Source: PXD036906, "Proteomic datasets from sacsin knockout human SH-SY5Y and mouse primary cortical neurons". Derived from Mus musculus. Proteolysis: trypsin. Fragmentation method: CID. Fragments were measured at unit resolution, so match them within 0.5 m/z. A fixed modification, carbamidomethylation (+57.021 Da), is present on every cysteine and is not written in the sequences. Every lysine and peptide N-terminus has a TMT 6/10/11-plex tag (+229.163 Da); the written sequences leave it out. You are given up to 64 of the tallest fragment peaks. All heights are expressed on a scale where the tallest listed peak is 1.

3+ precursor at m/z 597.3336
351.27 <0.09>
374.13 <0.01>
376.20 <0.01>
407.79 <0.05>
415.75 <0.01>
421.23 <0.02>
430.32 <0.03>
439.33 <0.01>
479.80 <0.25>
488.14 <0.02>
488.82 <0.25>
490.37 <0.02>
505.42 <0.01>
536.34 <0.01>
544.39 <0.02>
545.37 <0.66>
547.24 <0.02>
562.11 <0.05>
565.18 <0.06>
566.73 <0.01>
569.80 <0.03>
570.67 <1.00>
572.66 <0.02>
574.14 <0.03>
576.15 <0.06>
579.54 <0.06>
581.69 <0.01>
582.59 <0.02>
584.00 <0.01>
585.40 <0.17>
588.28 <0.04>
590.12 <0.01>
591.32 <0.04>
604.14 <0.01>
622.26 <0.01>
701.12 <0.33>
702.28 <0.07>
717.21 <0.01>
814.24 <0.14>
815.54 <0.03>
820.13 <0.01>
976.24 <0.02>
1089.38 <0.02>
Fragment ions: 701.12 -> y7; 351.27 -> y7^2; 814.24 -> y8; 407.79 -> y8^2; 976.24 -> b8; 488.82 -> b8^2; 1089.38 -> b9; 545.37 -> b9^2; 479.80 -> b8-18^2; 562.11 -> a4; 591.32 -> parent-18^3; 702.28 -> y7 13C
Best candidate: SSSVVSTVLPGPSSTR
Conf.: high, 90%
Formula: C73[13C]4H133N20[15N]O27
Calculated mass: 1788.9784 Da
Intensity explained: 52%
Cleavages seen: 2 of 15
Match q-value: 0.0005
Protein's organism: Mus musculus
Measured neutral mass: 1788.979 Da